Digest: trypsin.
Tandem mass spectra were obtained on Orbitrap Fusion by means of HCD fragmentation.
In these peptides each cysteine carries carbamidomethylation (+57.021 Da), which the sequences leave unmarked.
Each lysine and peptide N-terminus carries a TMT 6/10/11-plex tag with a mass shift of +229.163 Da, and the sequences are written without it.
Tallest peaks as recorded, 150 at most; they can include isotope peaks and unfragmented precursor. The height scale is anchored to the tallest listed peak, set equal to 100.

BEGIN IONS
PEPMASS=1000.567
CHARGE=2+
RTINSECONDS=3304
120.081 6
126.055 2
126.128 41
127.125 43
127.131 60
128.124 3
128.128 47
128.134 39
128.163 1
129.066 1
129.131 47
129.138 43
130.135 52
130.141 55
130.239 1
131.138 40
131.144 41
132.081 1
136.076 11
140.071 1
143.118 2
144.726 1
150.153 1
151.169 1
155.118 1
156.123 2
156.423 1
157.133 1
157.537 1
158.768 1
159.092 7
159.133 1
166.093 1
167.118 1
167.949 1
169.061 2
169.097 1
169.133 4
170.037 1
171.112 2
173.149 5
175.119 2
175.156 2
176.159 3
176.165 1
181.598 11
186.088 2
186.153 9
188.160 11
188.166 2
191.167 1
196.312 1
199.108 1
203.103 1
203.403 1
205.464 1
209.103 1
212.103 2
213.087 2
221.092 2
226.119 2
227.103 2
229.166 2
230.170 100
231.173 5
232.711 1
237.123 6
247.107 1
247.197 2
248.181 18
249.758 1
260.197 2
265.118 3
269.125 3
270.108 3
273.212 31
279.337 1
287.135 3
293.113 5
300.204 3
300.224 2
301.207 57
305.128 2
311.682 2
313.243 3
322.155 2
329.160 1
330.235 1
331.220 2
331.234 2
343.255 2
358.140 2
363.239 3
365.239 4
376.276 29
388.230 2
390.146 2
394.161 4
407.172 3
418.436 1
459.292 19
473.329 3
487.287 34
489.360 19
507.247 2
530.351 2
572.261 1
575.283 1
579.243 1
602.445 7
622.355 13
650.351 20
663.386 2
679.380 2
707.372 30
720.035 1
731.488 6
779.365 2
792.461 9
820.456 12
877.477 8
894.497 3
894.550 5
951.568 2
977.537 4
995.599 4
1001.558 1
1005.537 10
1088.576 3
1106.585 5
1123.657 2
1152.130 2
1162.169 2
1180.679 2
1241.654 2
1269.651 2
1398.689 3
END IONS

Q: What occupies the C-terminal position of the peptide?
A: Lysine (K).

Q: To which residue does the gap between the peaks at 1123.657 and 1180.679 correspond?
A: The gap comes to 57.022. The residue that fits is glycine (G), residue mass 57.021.

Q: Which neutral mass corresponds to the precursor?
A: 1999.119 Da, the result of (m/z minus 1.00728) times 2.

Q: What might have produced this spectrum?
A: AWYGLGQTYEILK
Match probability: 99%

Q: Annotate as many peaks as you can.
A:
mz,ion
126.128,reporter ion
127.125,reporter ion
127.131,reporter ion
128.124,reporter ion
128.128,reporter ion
128.134,reporter ion
129.131,reporter ion
129.138,reporter ion
130.135,reporter ion
130.141,reporter ion
131.138,reporter ion
131.144,reporter ion
136.076,immonium Y
143.118,internal GL-CO
159.092,immonium W
171.112,internal GL
186.088,internal GQ
221.092,internal YG
230.170,cleaved tag
231.173,cleaved tag isotope
237.123,internal TY-CO
247.107,internal TY-H2O
265.118,internal TY
269.125,internal GQT-H2O
273.212,a1
287.135,internal GQT
293.113,internal YE
301.207,b1
376.276,y1
394.161,internal TYE
407.172,internal WYG
459.292,a2
487.287,b2
489.360,y2
507.247,internal TYEI
602.445,y3
622.355,a3
650.351,b3
679.380,a4
707.372,b4
731.488,y4
792.461,a5
820.456,b5
877.477,b6
894.550,y5
977.537,a7
995.599,y6
1005.537,b7
1088.576,b8-H2O
1106.585,b8
1123.657,y7
1180.679,y8
1241.654,a9
1269.651,b9
1398.689,b10

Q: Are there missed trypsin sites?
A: It has none.

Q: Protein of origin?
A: Cell division cycle 23 (Cdc23, A0A8I6AB31), residues 401 to 413.